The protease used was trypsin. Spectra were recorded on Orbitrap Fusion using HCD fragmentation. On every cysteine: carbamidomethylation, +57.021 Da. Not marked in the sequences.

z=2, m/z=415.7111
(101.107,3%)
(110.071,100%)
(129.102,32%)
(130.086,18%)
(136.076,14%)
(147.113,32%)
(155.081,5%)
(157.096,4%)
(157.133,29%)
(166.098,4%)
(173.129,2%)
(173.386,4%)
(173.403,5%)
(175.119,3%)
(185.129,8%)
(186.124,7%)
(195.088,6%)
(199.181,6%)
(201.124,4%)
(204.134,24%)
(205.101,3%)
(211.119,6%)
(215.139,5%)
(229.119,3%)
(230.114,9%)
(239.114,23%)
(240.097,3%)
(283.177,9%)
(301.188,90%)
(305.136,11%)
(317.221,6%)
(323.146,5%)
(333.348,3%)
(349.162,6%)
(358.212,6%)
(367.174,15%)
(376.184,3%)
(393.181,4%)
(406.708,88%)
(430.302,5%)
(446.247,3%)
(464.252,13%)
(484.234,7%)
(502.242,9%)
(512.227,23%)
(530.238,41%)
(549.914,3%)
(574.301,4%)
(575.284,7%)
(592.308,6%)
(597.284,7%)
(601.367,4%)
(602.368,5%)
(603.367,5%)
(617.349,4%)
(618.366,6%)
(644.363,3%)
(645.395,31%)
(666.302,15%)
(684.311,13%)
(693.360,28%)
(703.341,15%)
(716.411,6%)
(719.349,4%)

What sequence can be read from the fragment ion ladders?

The precursor ion at m/z 415.7111 carries charge 2+, so its neutral mass is 829.408 Da.

Starting from water plus a proton (19.018), the y series reads from the C-terminus:
y1 147.113: +128.095 = K
y2 204.134: +57.021 = G
y3 301.188: +97.054 = P
y4 464.252: +163.064 = Y
y5 592.308: +128.056 = Q
y6 693.360: +101.052 = T
The whole peptide (MH+) lies 137.05 above the last y ion, matching H

Take a proton (1.007) as the start and read the b series from the N-terminus:
b2 239.114: +238.107 = a gap that may be H + T (this step gives no order)
b3 367.174: +128.060 = Q
b4 530.238: +163.064 = Y
b6 684.311: +154.073 = a gap that may be G + P (this step gives no order)
Last b ion to MH+ minus water: 128.09 = K

Peptide: HTQYPGK | calculated mass: 829.408 Da.

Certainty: 99%
Interpreted peaks: immonium K (101.107); immonium H (110.071); y1-H2O (129.102); y1-NH3 (130.086); immonium Y (136.076); y1 (147.113); int(PG) (155.081); y2-H2O (186.124); y2 (204.134); a2 (211.119); int(TQ) (230.114); b2 (239.114); y3-H2O (283.177); y3 (301.188); b3-H2O (349.162); b3 (367.174); int(TQY) (393.181); prec-H2O²⁺ (406.708); y4 (464.252); a4 (502.242); b4-H2O (512.227); b4 (530.238); y5-NH3 (575.284); y5 (592.308); b6-H2O (666.302); b6 (684.311); y6 (693.360)